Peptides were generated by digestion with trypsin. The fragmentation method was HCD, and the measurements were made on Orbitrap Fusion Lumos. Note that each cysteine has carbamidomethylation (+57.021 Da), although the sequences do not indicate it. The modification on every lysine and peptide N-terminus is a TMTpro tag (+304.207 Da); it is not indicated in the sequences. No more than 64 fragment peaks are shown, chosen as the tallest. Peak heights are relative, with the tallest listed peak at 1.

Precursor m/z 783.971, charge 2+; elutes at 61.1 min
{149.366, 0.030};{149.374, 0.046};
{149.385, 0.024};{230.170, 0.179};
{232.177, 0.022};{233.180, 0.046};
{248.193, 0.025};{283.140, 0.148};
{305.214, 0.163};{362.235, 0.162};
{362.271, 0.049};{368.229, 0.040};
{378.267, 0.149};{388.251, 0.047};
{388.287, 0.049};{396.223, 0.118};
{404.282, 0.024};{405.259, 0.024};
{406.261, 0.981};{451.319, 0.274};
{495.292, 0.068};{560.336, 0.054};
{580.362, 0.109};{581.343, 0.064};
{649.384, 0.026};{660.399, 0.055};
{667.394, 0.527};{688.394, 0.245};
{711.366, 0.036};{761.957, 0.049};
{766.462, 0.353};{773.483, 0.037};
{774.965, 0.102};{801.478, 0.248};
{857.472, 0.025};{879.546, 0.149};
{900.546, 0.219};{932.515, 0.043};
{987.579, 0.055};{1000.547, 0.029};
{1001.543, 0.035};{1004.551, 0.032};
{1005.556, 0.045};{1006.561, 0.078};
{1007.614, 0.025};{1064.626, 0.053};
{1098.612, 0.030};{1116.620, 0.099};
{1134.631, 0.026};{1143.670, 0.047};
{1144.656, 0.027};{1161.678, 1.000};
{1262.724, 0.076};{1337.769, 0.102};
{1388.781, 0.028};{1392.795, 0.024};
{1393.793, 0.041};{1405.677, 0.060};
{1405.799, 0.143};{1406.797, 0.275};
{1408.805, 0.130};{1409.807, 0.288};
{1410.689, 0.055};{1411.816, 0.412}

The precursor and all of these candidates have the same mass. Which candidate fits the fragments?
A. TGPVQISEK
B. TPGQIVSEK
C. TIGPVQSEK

TPGQIVSEK, option B.

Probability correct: 99%
Assignments: 451.319 y1, 580.362 y2, 667.394 y3, 766.462 y4, 879.546 y5, 1007.614 y6, 1064.626 y7, 1161.678 y8, 581.343 y8 2+, 406.261 b1, 560.336 b3, 688.394 b4, 801.478 b5, 900.546 b6, 987.579 b7, 1116.620 b8, 649.384 y3-H2O, 1143.670 y8-H2O, 1144.656 y8-NH3, 1098.612 b8-H2O, 378.267 a1, 660.399 a4, 773.483 a5, 774.965 p-H2O 2+, 283.140 int. PGQ, 396.223 int. PGQI, 495.292 int. PGQIV, 305.214 cleaved tag